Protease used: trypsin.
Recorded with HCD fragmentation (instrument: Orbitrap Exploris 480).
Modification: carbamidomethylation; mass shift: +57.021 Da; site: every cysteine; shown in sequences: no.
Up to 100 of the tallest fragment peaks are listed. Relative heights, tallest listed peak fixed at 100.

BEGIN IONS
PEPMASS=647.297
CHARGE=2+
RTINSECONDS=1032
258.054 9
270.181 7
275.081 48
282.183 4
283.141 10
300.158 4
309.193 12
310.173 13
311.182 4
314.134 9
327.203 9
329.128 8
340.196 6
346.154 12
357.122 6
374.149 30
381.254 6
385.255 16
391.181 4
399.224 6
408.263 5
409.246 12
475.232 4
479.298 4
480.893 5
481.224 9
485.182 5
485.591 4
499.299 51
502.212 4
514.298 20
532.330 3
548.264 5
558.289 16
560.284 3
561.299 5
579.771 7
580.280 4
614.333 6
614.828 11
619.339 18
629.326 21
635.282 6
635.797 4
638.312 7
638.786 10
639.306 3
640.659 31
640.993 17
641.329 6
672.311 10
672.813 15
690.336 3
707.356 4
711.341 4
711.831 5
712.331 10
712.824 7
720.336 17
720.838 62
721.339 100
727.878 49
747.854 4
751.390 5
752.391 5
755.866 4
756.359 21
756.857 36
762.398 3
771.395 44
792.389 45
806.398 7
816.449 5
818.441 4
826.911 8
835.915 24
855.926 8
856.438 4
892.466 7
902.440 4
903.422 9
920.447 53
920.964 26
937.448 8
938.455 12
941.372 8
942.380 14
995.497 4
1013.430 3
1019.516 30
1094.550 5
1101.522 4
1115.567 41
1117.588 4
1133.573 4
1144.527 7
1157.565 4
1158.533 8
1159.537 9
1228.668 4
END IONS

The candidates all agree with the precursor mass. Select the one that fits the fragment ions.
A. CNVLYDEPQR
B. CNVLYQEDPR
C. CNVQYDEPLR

Which one? C, CNVQYDEPLR. Totals of matched b and y ions: 5 for A, 5 for B and 9 for C.

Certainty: 99%
Explained peaks:
* 920.447 = y7
* 275.081 = b2
* 792.389 = y6
* 1019.516 = y8
* 374.149 = b3
* 629.326 = y5
* 514.298 = y4
* 385.255 = y3
* 346.154 = a3
* 638.786 = precursor-NH3++
* 903.422 = y7-NH3
* 258.054 = b2-NH3
* 357.122 = b3-NH3
* 485.182 = b4-NH3
* 502.212 = b4
* 902.440 = y7-H2O
Probable co-eluting peptide: VGLESPELPAEKEEREK/3 at m/z 647.34, with b3 270.181, b4 399.224, y4 561.299, y6 818.441, y9 1115.567